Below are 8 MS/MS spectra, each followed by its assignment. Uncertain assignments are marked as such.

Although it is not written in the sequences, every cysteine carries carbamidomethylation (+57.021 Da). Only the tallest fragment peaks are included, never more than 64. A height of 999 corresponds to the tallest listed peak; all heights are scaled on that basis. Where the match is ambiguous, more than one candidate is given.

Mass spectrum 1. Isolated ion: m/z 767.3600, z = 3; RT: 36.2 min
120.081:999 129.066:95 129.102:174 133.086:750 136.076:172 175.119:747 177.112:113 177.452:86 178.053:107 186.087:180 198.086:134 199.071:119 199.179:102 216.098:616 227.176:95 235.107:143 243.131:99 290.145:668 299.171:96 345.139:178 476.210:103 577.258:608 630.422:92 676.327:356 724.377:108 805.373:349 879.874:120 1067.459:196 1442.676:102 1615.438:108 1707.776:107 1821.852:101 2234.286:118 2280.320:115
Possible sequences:
#1 NTEISFILGQEFDEVTADDR at M+1, probability 70%
#2 NTEISFILGQ(+0.98)EFDEVTADDR, probability 20%
The 1 Da shift has two readings: isotope or deamidation.
Neutral mass: 2299.058 Da (M+1 peak)
Annotated peaks (first sequence):
120.081 999 imm(F)
129.066 95 unassigned
129.102 174 unassigned
133.086 750 unassigned
136.076 172 unassigned
175.119 747 y1
177.112 113 unassigned
177.452 86 unassigned
178.053 107 unassigned
186.087 180 internal GQ
198.086 134 b2-H2O
199.071 119 b2-NH3
199.179 102 internal IL-CO
216.098 616 b2
227.176 95 internal IL
235.107 143 internal SF
243.131 99 unassigned
290.145 668 y2
299.171 96 internal LGQ
345.139 178 b3
476.210 103 y4
577.258 608 y5
630.422 92 unassigned
676.327 356 y6
724.377 108 unassigned
805.373 349 y7
879.874 120 unassigned
1067.459 196 y9
1442.676 102 unassigned
1615.438 108 unassigned
1707.776 107 unassigned
1821.852 101 unassigned
2234.286 118 unassigned
2280.320 115 unassigned

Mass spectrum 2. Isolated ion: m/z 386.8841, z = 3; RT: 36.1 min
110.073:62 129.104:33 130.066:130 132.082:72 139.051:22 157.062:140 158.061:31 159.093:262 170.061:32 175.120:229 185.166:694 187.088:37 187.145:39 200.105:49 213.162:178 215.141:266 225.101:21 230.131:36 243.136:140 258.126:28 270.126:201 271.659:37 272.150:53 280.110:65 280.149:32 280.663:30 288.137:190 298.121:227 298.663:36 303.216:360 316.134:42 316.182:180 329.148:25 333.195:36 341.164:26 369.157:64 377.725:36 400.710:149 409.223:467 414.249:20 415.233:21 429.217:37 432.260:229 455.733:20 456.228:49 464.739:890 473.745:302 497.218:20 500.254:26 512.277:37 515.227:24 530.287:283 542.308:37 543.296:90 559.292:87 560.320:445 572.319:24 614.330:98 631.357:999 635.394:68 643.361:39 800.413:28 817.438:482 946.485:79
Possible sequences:
#1 VLEWAQEKR, probability 99%
Monoisotopic mass: 1157.6193 Da | Precursor error: +9.6 ppm | Neutral mass: 1157.630 Da | Residues whose order the peaks leave open: none
Annotated peaks:
110.073 62 unassigned
129.104 33 unassigned
130.066 130 unassigned
132.082 72 unassigned
139.051 22 unassigned
157.062 140 unassigned
158.061 31 unassigned
159.093 262 imm(W)
170.061 32 unassigned
175.120 229 y1
185.166 694 a2
187.088 37 unassigned
187.145 39 unassigned
200.105 49 internal AQ
213.162 178 b2
215.141 266 internal LE-CO
225.101 21 unassigned
230.131 36 internal WA-CO
243.136 140 internal LE
258.126 28 internal WA
270.126 201 unassigned
271.659 37 y4-H2O 2+
272.150 53 y4-NH3 2+
280.110 65 unassigned
280.149 32 unassigned
280.663 30 y4 2+
288.137 190 internal EW-CO
298.121 227 internal EW-H2O
298.663 36 unassigned
303.216 360 y2
316.134 42 internal EW
316.182 180 y5 2+
329.148 25 internal AQE
333.195 36 unassigned
341.164 26 unassigned
369.157 64 unassigned
377.725 36 unassigned
400.710 149 y6-NH3 2+
409.223 467 y6 2+
414.249 20 y3-H2O
415.233 21 y3-NH3
429.217 37 internal LEW
432.260 229 y3
455.733 20 unassigned
456.228 49 unassigned
464.739 890 y7-H2O 2+
473.745 302 y7 2+
497.218 20 unassigned
500.254 26 internal LEWA
512.277 37 unassigned
515.227 24 internal EWAQ
530.287 283 y8 2+
542.308 37 y4-H2O
543.296 90 y4-NH3
559.292 87 unassigned
560.320 445 y4
572.319 24 unassigned
614.330 98 y5-NH3
631.357 999 y5
635.394 68 unassigned
643.361 39 unassigned
800.413 28 y6-NH3
817.438 482 y6
946.485 79 y7

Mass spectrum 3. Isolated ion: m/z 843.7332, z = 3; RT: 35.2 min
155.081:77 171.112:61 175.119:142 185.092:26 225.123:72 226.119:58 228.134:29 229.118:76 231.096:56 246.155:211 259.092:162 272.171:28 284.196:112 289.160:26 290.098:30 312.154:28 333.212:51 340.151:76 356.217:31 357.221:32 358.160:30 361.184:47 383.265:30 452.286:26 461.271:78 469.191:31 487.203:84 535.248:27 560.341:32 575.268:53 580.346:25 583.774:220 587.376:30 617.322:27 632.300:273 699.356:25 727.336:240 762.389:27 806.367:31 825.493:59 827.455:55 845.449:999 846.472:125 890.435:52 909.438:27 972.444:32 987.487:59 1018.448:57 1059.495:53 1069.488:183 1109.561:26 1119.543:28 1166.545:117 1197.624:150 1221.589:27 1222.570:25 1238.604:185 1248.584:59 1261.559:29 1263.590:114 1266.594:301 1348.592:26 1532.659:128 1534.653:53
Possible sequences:
#1 EEVPRPAEQTEPPPSGTPGPDDAR, probability 90%
Monoisotopic mass: 2528.1779 Da | Precursor error: -0.1 ppm | Neutral mass: 2528.178 Da | Residues whose order the peaks leave open: P4-E11, S15-T17, P18-D21
Annotated peaks:
155.081 77 internal PG
171.112 61 unassigned
175.119 142 y1
185.092 26 internal PS
225.123 72 unassigned
226.119 58 unassigned
228.134 29 unassigned
229.118 76 internal EV
231.096 56 a2
246.155 211 y2
259.092 162 b2
272.171 28 unassigned
284.196 112 unassigned
289.160 26 unassigned
290.098 30 unassigned
312.154 28 unassigned
333.212 51 unassigned
340.151 76 b3-H2O
356.217 31 unassigned
357.221 32 unassigned
358.160 30 b3
361.184 47 y3
383.265 30 unassigned
452.286 26 unassigned
461.271 78 unassigned
469.191 31 unassigned
487.203 84 unassigned
535.248 27 y11 2+
560.341 32 unassigned
575.268 53 unassigned
580.346 25 unassigned
583.774 220 y12 2+
587.376 30 unassigned
617.322 27 unassigned
632.300 273 y13 2+
699.356 25 unassigned
727.336 240 y7
762.389 27 unassigned
806.367 31 unassigned
825.493 59 unassigned
827.455 55 unassigned
845.449 999 unassigned
846.472 125 unassigned
890.435 52 b8-H2O
909.438 27 unassigned
972.444 32 y10
987.487 59 unassigned
1018.448 57 unassigned
1059.495 53 unassigned
1069.488 183 y11
1109.561 26 unassigned
1119.543 28 b10-H2O
1166.545 117 y12
1197.624 150 unassigned
1221.589 27 unassigned
1222.570 25 unassigned
1238.604 185 a11
1248.584 59 b11-H2O
1261.559 29 unassigned
1263.590 114 y13
1266.594 301 b11
1348.592 26 unassigned
1532.659 128 unassigned
1534.653 53 unassigned

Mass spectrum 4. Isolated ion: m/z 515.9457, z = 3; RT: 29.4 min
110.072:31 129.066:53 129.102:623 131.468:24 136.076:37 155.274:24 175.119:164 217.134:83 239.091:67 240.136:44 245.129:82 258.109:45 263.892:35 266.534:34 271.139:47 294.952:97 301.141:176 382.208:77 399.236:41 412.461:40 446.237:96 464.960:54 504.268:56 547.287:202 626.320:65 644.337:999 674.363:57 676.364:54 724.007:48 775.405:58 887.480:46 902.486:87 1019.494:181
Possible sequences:
#1 KNGVKPFMPTAAER, probability 90%
Monoisotopic mass: 1544.8133 Da | Precursor error: +1.3 ppm | Neutral mass: 1544.815 Da | Residues whose order the peaks leave open: K1-V4, P6-M8, A11-E13
Annotated peaks:
110.072 31 unassigned
129.066 53 unassigned
129.102 623 unassigned
131.468 24 unassigned
136.076 37 unassigned
155.274 24 unassigned
175.119 164 y1
217.134 83 internal PF-CO
239.091 67 unassigned
240.136 44 unassigned
245.129 82 internal PF
258.109 45 unassigned
263.892 35 unassigned
266.534 34 unassigned
271.139 47 internal NGV
294.952 97 unassigned
301.141 176 unassigned
382.208 77 b4-NH3
399.236 41 b4
412.461 40 unassigned
446.237 96 y4
464.960 54 unassigned
504.268 56 internal KPFM
547.287 202 y5
626.320 65 y6-H2O
644.337 999 y6
674.363 57 unassigned
676.364 54 unassigned
724.007 48 unassigned
775.405 58 unassigned
887.480 46 unassigned
902.486 87 b8
1019.494 181 y9

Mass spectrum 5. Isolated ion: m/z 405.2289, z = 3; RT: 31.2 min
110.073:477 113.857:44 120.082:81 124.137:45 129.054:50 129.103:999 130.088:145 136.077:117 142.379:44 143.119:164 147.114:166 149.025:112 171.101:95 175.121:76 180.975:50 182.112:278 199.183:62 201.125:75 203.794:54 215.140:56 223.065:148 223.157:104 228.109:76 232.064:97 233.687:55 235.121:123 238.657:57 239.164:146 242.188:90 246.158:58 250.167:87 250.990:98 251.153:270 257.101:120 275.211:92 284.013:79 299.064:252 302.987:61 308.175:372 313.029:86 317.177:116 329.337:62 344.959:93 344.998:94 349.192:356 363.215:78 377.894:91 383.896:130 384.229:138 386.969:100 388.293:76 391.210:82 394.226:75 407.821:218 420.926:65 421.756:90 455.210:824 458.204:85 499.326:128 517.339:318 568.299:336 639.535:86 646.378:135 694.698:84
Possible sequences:
#1 HLGM(+15.99)LEELKK, probability 99%
Monoisotopic mass: 1212.6536 Da | Precursor error: +9.2 ppm | Neutral mass: 1212.665 Da | Residues whose order the peaks leave open: H1-L2
Annotated peaks:
110.073 477 imm(H)
113.857 44 unassigned
120.082 81 unassigned
124.137 45 unassigned
129.054 50 unassigned
129.103 999 y1-H2O
130.088 145 y1-NH3
136.077 117 unassigned
142.379 44 unassigned
143.119 164 unassigned
147.114 166 y1
149.025 112 unassigned
171.101 95 unassigned
175.121 76 unassigned
180.975 50 unassigned
182.112 278 unassigned
199.183 62 unassigned
201.125 75 unassigned
203.794 54 unassigned
215.140 56 unassigned
223.065 148 unassigned
223.157 104 a2
228.109 76 b4 2+
232.064 97 unassigned
233.687 55 unassigned
235.121 123 unassigned
238.657 57 unassigned
239.164 146 unassigned
242.188 90 unassigned
246.158 58 unassigned
250.167 87 y4-H2O 2+
250.990 98 unassigned
251.153 270 b2
257.101 120 unassigned
275.211 92 y2
284.013 79 unassigned
299.064 252 unassigned
302.987 61 unassigned
308.175 372 b3
313.029 86 unassigned
317.177 116 unassigned
329.337 62 unassigned
344.959 93 unassigned
344.998 94 unassigned
349.192 356 unassigned
363.215 78 unassigned
377.894 91 unassigned
383.896 130 p-CH4SO 3+
384.229 138 p-CH4SO 3+ M+1
386.969 100 unassigned
388.293 76 y3
391.210 82 b4-CH4SO
394.226 75 unassigned
407.821 218 unassigned
420.926 65 unassigned
421.756 90 unassigned
455.210 824 b4
458.204 85 unassigned
499.326 128 y4-H2O
517.339 318 y4
568.299 336 b5
639.535 86 unassigned
646.378 135 y5
694.698 84 unassigned

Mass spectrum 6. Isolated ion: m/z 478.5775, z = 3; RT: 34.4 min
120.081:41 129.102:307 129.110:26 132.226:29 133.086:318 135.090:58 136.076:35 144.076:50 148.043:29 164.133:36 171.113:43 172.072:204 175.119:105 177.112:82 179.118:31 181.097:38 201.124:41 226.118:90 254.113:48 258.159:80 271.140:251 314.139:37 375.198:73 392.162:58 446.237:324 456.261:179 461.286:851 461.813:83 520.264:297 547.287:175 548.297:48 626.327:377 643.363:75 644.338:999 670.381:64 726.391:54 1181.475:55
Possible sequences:
#1 NGVKPFM(+15.99)PTAAER, probability 99%
Monoisotopic mass: 1432.7133 Da | Precursor error: -1.8 ppm | Neutral mass: 1432.711 Da | Residues whose order the peaks leave open: N1-G2, K4-F6, A11-E12
Annotated peaks:
120.081 41 imm(F)
129.102 307 unassigned
129.110 26 unassigned
132.226 29 unassigned
133.086 318 unassigned
135.090 58 unassigned
136.076 35 unassigned
144.076 50 a2
148.043 29 unassigned
164.133 36 unassigned
171.113 43 unassigned
172.072 204 b2
175.119 105 y1
177.112 82 unassigned
179.118 31 unassigned
181.097 38 unassigned
201.124 41 unassigned
226.118 90 unassigned
254.113 48 b3-NH3
258.159 80 unassigned
271.140 251 b3
314.139 37 unassigned
375.198 73 y3
392.162 58 internal PFM(+15.99)
446.237 324 y4
456.261 179 unassigned
461.286 851 unassigned
461.813 83 unassigned
520.264 297 unassigned
547.287 175 y5
548.297 48 unassigned
626.327 377 b6-NH3
643.363 75 b6
644.338 999 y6
670.381 64 unassigned
726.391 54 b7-CH4SO
1181.475 55 unassigned

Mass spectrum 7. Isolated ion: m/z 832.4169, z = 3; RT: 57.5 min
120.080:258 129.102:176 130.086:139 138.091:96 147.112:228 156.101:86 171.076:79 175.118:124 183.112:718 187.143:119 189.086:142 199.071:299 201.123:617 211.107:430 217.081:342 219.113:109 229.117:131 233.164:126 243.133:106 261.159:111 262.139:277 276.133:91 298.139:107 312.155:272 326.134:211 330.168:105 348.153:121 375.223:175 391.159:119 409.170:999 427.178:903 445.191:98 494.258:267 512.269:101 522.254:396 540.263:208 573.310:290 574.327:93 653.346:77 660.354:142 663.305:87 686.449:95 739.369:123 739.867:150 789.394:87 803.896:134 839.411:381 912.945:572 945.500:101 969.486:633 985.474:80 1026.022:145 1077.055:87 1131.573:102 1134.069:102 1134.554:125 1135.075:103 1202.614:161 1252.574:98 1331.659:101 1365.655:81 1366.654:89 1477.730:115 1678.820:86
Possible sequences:
#1 EVDTILFAEFQAWRESPTLDK, probability 99%
Monoisotopic mass: 2494.2380 Da | Precursor error: -3.7 ppm | Neutral mass: 2494.229 Da | Residues whose order the peaks leave open: E1-V2, D3-T4, F10-Q11, S16-T18
Annotated peaks:
120.080 258 imm(F)
129.102 176 y1-H2O
130.086 139 y1-NH3
138.091 96 unassigned
147.112 228 y1
156.101 86 unassigned
171.076 79 unassigned
175.118 124 unassigned
183.112 718 unassigned
187.143 119 unassigned
189.086 142 internal DT-CO
199.071 299 internal DT-H2O
201.123 617 a2
211.107 430 b2-H2O
217.081 342 internal DT
219.113 109 internal FA
229.117 131 b2
233.164 126 internal LF-CO
243.133 106 unassigned
261.159 111 internal LF
262.139 277 y2
276.133 91 internal FQ
298.139 107 unassigned
312.155 272 unassigned
326.134 211 b3-H2O
330.168 105 unassigned
348.153 121 internal FAE
375.223 175 y3
391.159 119 unassigned
409.170 999 unassigned
427.178 903 b4-H2O
445.191 98 b4
494.258 267 unassigned
512.269 101 unassigned
522.254 396 unassigned
540.263 208 b5-H2O
573.310 290 unassigned
574.327 93 unassigned
653.346 77 b6-H2O
660.354 142 y6
663.305 87 unassigned
686.449 95 unassigned
739.369 123 y12 2+
739.867 150 y12 2+ M+1
789.394 87 y7
803.896 134 y13 2+
839.411 381 y14 2+
912.945 572 y15 2+
945.500 101 y8
969.486 633 y16 2+
985.474 80 unassigned
1026.022 145 y17 2+
1077.055 87 unassigned
1131.573 102 y9
1134.069 102 y19 2+
1134.554 125 unassigned
1135.075 103 unassigned
1202.614 161 y10
1252.574 98 unassigned
1331.659 101 unassigned
1365.655 81 unassigned
1366.654 89 unassigned
1477.730 115 y12
1678.820 86 unassigned

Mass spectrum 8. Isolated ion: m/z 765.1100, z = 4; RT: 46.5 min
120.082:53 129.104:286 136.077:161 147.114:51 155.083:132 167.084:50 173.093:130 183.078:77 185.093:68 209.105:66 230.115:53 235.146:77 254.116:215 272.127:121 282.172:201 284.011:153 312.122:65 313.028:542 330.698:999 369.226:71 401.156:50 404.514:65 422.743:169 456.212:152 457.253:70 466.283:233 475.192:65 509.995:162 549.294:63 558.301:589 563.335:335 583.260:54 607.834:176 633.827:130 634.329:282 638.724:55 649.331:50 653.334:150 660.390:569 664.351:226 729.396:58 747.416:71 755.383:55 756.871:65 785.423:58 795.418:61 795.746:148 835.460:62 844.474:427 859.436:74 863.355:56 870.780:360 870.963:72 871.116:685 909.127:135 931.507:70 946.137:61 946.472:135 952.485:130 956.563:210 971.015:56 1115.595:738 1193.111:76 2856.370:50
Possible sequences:
#1 EMASLSVETQSTSSEEM(+15.99)VPSSPSPPPPPR, probability 75%
#2 EM(+15.99)ASLSVETQSTSSEEMVPSSPSPPPPPR, probability 15%
The fragments leave the site open.
Neutral mass: 3056.411 Da
Annotated peaks (first sequence):
120.082 53 unassigned
129.104 286 unassigned
136.077 161 unassigned
147.114 51 unassigned
155.083 132 unassigned
167.084 50 internal PS-H2O
173.093 130 unassigned
183.078 77 unassigned
185.093 68 internal PS
209.105 66 unassigned
230.115 53 internal TQ
235.146 77 unassigned
254.116 215 internal PSS-H2O
272.127 121 internal PSS
282.172 201 y5 2+
284.011 153 unassigned
312.122 65 unassigned
313.028 542 unassigned
330.698 999 y6 2+
369.226 71 y3
401.156 50 b4-H2O
404.514 65 unassigned
422.743 169 y8 2+
456.212 152 internal PSSPS
457.253 70 y9-H2O 2+
466.283 233 y4
475.192 65 unassigned
509.995 162 unassigned
549.294 63 y11-H2O 2+
558.301 589 y11 2+
563.335 335 y5
583.260 54 unassigned
607.834 176 y12 2+
633.827 130 unassigned
634.329 282 unassigned
638.724 55 unassigned
649.331 50 unassigned
653.334 150 unassigned
660.390 569 y6
664.351 226 unassigned
729.396 58 unassigned
747.416 71 y7
755.383 55 unassigned
756.871 65 unassigned
785.423 58 unassigned
795.418 61 unassigned
795.746 148 unassigned
835.460 62 unassigned
844.474 427 y8
859.436 74 unassigned
863.355 56 unassigned
870.780 360 unassigned
870.963 72 unassigned
871.116 685 unassigned
909.127 135 unassigned
931.507 70 y9
946.137 61 unassigned
946.472 135 unassigned
952.485 130 unassigned
956.563 210 unassigned
971.015 56 unassigned
1115.595 738 y11
1193.111 76 unassigned
2856.370 50 unassigned

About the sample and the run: This sample is of Homo sapiens origin. Peptides were generated by digestion with trypsin. Fragmentation mode: HCD.